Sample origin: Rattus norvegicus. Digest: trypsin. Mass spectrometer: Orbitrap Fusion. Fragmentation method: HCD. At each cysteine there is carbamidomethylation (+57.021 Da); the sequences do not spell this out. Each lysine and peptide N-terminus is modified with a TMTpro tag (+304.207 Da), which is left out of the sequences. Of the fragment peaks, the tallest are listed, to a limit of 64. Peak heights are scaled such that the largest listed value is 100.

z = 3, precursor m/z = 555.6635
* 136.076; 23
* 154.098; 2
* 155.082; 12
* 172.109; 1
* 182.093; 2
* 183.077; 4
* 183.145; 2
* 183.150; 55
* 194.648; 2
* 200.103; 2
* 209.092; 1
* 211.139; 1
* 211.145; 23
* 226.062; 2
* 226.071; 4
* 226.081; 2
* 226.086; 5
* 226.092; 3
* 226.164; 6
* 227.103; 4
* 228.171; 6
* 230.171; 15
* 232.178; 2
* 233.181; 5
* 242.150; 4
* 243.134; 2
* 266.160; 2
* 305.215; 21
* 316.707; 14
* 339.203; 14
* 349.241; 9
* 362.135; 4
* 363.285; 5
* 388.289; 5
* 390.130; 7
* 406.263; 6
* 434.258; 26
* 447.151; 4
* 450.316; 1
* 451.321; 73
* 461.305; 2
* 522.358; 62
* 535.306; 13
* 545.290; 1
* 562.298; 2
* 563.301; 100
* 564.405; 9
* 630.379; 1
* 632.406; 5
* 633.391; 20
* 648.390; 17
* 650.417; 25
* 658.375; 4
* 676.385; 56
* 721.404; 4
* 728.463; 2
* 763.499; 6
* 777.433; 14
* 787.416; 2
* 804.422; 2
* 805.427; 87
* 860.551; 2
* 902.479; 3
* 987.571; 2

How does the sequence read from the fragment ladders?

The neutral mass of the precursor (m/z 555.6635, 3+) is 1663.969 Da.

y ions read from the C-terminal end; the starting point is water plus a proton (19.018):
y1 451.321: +432.303 = K(+304.21)
y2 522.358: +71.037 = A
y3 650.417: +128.059 = Q
y4 763.499: +113.082 = L/I
y5 860.551: +97.052 = P
Subtract the last y ion from the whole peptide (MH+): 804.42 = a gap (residues unknown)

Start at 1.007 (a proton) and follow the b series from the N-terminus:
b1 434.258: +433.251 = E with the terminal +304.21
b2 563.301: +129.043 = E
b3 676.385: +113.084 = L/I
b4 805.427: +129.042 = E
b5 902.479: +97.052 = P

This spectrum was matched to EEIEPLQAK, which has a computed mass of 1663.964 Da. The mass differences alone cannot distinguish L from I.

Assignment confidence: 0.99
Fragment ions: internal QA-CO 172.109, internal PL-CO 183.150, internal QA 200.103, internal EP-H2O 209.092, internal PL 211.145, y1^2 226.164, internal EP 227.103, internal LQ 242.150, internal EI 243.134, whole tag 305.215, internal PLQ 339.203, a1 406.263, b1 434.258, y1 451.321, y2 522.358, a2 535.306, b2-H2O 545.290, b2 563.301, y3-H2O 632.406, y3-NH3 633.391, a3 648.390, y3 650.417, b3-H2O 658.375, b3 676.385, y4 763.499, a4 777.433, b4-H2O 787.416, b4 805.427, y5 860.551, b5 902.479